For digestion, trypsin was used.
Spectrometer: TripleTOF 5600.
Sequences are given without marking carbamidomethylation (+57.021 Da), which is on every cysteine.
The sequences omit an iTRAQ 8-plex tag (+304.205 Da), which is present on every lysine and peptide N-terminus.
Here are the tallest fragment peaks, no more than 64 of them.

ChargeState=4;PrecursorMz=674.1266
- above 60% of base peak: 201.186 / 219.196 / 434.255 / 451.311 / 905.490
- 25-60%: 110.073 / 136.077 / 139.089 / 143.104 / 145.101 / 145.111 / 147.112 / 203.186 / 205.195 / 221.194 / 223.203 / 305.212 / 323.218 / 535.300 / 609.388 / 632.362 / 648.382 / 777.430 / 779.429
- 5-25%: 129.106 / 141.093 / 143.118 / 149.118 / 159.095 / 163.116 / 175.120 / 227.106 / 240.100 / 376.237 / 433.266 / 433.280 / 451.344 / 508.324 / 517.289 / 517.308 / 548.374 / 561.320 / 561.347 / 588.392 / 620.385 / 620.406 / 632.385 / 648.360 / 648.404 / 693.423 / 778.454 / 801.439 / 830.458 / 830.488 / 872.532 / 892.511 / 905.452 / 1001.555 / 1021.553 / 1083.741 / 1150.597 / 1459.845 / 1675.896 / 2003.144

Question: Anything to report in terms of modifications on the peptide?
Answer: No.

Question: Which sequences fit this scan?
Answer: ETLEQLSEFNDSLKK
Chance of being right: 99%
Alternative assignments: n/a

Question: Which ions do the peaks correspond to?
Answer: 451.311: y1; 1083.741: y4; 1459.845: y7; 434.255: b1; 535.300: b2; 648.382: b3; 777.430: b4; 905.490: b5; 517.289: b2-18; 1001.555: b6-17; 620.385: a3; 305.212: intact tag

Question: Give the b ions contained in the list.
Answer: b1, b2, b3, b4 and b5.

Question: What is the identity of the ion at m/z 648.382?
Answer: m/z 648.382 = b3; the first 3 residues (ETL), charge 1+.